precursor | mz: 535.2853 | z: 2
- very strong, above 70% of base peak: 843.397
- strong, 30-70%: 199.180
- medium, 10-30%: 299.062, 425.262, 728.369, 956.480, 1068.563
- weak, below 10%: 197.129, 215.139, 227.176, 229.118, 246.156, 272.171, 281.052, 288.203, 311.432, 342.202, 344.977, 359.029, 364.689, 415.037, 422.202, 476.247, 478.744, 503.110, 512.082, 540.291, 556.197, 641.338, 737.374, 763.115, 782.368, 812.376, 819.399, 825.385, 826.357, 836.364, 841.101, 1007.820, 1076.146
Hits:
* IIDSTDHIR (confident, 99%)
Modifications: none
Chemical formula: C45H76N14O16
Theoretical neutral mass: 1068.5564 Da
Matched intensity: 72%
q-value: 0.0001
Measured neutral mass: 1068.556 Da
Peak assignments:
y2: 288.203
y3: 425.262
y4: 540.291
y5: 641.338
y6: 728.369
y6^2: 364.689
y7: 843.397
y7^2: 422.202
y8: 956.480
y8^2: 478.744
b2: 227.176
b3: 342.202
b7: 782.368
y7-18: 825.385
a2: 199.180
internal ID: 229.118

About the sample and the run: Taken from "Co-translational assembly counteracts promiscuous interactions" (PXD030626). Organism of origin: Saccharomyces cerevisiae. Sample conditions: material: affinity pull-down eluate. Cleaved with trypsin. Spectrometer: Orbitrap Fusion Lumos. These are deconvoluted peaks, so an ion of higher charge, the precursor included, can appear at its 1+ m/z.